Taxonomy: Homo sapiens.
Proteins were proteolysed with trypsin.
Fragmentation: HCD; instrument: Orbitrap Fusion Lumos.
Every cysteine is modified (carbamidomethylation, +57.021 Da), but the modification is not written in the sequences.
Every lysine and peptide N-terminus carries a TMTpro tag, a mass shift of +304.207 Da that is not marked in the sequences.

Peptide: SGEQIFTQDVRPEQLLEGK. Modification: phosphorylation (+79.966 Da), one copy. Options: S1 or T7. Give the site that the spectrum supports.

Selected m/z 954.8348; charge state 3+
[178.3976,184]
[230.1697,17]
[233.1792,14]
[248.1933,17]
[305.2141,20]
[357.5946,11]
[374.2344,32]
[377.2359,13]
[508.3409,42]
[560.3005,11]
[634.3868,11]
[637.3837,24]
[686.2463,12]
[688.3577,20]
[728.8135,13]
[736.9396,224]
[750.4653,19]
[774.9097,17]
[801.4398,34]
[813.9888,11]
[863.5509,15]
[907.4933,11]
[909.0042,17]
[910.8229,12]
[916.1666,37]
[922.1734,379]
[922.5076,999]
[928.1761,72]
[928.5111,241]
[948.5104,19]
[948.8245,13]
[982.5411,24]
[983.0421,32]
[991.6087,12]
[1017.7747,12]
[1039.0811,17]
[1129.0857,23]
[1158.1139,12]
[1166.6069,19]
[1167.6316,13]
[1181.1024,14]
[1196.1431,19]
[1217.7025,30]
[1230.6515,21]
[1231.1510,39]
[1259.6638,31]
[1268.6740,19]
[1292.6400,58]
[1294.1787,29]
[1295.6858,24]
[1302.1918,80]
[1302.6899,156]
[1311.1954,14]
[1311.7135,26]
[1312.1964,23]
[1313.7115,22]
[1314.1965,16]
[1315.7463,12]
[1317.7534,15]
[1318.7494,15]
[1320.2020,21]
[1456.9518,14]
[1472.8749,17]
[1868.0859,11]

Ion(s) y14^2 at 982.5411, y15^2 at 1039.0811 and y18^2 at 1196.1431: match for S1, no match for T7. The modification lies on S1, hence S(+79.97)GEQIFTQDVRPEQLLEGK.

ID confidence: 99%
Ions assigned: 922.5076 is precursor-H3PO4^3 isotope | 922.1734 is precursor-H3PO4^3 | 736.9396 is y10^2 | 1292.6400 is b9-H3PO4 | 508.3409 is y2 | 801.4398 is b5-H3PO4 | 983.0421 is y14^2 isotope | 1217.7025 is y8 | 982.5411 is y14^2 | 637.3837 is y3 | 1129.0857 is b17-H3PO4^2 | 305.2141 is cleaved tag | 688.3577 is b4-H3PO4 | 948.5104 is b6-H3PO4 | 1196.1431 is y18^2 | 750.4653 is y4 | 1039.0811 is y15^2 | 909.0042 is y13^2 | 1472.8749 is y10 | 863.5509 is y5 | 948.8245 is precursor-H2O^3 | 1167.6316 is y17^2 | 991.6087 is y6 | 560.3005 is b3-H3PO4